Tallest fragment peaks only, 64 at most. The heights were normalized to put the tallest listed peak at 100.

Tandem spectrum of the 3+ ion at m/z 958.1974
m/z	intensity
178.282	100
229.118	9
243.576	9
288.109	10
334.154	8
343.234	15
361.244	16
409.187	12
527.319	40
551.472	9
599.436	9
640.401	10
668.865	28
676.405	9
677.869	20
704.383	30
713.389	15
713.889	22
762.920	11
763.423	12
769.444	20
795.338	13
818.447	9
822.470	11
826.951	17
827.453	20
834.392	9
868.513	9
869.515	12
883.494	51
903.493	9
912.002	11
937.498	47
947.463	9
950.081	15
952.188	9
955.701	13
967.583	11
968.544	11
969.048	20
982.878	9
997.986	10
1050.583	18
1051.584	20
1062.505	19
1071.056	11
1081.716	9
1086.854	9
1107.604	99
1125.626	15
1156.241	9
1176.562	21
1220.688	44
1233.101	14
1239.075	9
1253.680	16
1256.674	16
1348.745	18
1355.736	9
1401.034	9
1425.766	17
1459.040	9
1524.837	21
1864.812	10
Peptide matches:
1. STLSGIRPEIAQTAVQLGIDFSNITIK 90%
Modifications: none
Formula: C127H214N34O41
Theoretical neutral mass: 2871.5706 Da
Error: -0.1 ppm
Explained intensity: 57%
Backbone bonds with an ion: 11 of 26
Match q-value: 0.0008
From protein: RsbT co-antagonist protein RsbRB (rsbRB, O34860)
Taxon: Bacillus subtilis
Neutral mass: 2871.570 Da
Marked peaks: 229.118 = internal ID, 343.234 = y3-H2O, 361.244 = y3, 668.865 = b13-H2O^2+, 677.869 = b13^2+, 704.383 = b14-H2O^2+, 713.389 = b14^2+, 713.889 = b14^2+ 13C, 762.920 = b15^2+, 763.423 = b15^2+ 13C, 822.470 = y7, 826.951 = b16^2+, 827.453 = b16^2+ 13C, 883.494 = b17^2+, 903.493 = b18-NH3^2+, 912.002 = b18^2+, 937.498 = y8, 952.188 = precursor-H2O^3+, 968.544 = b19^2+, 969.048 = b19^2+ 13C, 1050.583 = y9, 1051.584 = y9 13C, 1107.604 = y10, 1125.626 = b11, 1220.688 = y11, 1253.680 = b12, 1256.674 = b24^2+, 1348.745 = y12, 1425.766 = b14, 1524.837 = b15

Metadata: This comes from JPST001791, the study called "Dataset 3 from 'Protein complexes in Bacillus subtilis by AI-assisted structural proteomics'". The sample material stems from Bacillus subtilis subsp. subtilis str. 168. Recorded for this sample: strain: 168; material: cells, soluble proteome; treatment: in-cell crosslinking with DSSO; extract: crosslinked peptides enriched by cation exchange and size exclusion chromatography. enzyme=trypsin. Mass spectrometer: Orbitrap Fusion Lumos.